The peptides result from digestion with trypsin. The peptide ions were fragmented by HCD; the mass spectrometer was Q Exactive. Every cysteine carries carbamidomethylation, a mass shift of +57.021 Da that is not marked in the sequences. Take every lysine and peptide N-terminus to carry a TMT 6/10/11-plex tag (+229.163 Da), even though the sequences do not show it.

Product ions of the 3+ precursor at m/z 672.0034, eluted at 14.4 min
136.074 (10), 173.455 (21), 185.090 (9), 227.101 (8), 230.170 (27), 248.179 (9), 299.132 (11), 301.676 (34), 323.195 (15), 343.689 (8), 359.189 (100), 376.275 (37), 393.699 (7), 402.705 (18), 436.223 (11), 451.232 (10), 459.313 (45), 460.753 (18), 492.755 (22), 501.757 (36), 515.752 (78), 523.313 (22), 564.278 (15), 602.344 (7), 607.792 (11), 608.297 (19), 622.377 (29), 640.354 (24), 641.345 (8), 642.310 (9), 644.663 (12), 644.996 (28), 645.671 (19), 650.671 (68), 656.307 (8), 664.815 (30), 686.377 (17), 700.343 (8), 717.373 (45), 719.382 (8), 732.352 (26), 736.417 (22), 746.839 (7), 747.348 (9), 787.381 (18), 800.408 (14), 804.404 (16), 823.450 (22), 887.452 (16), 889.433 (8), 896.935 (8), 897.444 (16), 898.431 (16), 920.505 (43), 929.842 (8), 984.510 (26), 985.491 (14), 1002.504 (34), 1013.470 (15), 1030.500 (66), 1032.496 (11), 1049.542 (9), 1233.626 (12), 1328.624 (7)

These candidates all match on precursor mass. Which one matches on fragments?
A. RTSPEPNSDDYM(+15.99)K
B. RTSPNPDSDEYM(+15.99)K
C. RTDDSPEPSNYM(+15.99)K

C, which is RTDDSPEPSNYM(+15.99)K. The number of matched b and y ions is 7 for A, 6 for B and 21 for C.

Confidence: high
Peak identities:
* 136.074 = Imm-Y
* 185.090 = int SP
* 227.101 = int PE
* 230.170 = tag ion
* 299.132 = int PSN
* 301.676 = b3^2
* 343.689 = y3^2
* 359.189 = b4^2
* 376.275 = y1
* 393.699 = b5-H2O^2
* 402.705 = b5^2
* 451.232 = b6^2
* 459.313 = y2-CH4SO
* 460.753 = y6-CH4SO^2
* 492.755 = y6^2
* 515.752 = b7^2
* 523.313 = y2
* 564.278 = b8^2
* 602.344 = b3
* 607.792 = b9^2
* 622.377 = y3-CH4SO
* 650.671 = p-CH4SO^3
* 656.307 = b10-NH3^2
* 664.815 = b10^2
* 686.377 = y3
* 700.343 = b4-NH3
* 717.373 = b4
* 736.417 = y4-CH4SO
* 787.381 = b5-NH3
* 800.408 = y4
* 804.404 = b5
* 823.450 = y5-CH4SO
* 887.452 = y5
* 920.505 = y6-CH4SO
* 984.510 = y6
* 1002.504 = a7
* 1013.470 = b7-NH3
* 1030.500 = b7
* 1049.542 = y7-CH4SO
* 1233.626 = y9-CH4SO
* 1328.624 = b10